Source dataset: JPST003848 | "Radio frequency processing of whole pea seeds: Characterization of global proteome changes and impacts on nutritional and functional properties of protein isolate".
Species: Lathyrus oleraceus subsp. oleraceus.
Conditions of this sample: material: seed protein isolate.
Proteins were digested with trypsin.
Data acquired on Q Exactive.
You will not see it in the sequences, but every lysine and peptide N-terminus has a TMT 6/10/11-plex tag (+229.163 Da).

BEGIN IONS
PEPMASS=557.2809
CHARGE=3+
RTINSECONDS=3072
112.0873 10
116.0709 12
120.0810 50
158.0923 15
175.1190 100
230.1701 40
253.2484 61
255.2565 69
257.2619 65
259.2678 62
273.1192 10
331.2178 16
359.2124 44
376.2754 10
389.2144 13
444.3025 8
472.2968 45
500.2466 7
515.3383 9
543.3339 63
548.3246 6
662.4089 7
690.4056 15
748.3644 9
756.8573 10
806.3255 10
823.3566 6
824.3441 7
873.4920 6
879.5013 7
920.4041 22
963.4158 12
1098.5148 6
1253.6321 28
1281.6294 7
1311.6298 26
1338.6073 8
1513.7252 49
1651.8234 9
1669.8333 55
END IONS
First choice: ELAFPGSAQEVDR plus a sodium ion in place of a proton (+21.982 Da), site not determined - probable
Measured neutral mass: 1668.821 Da
Annotation:
y1	175.1190
y3	389.2144
y12	1311.6298
b1	359.2124
b2	472.2968
b3	543.3339
b4	690.4056
b10	1281.6294
y1-NH3	158.0923
y2-NH3	273.1192
y9-NH3	963.4158
a1	331.2178
a2	444.3025
a3	515.3383
a4	662.4089
a10	1253.6321
precursor	1669.8333
imm R-NH3	112.0873
imm F	120.0810
tag ion	230.1701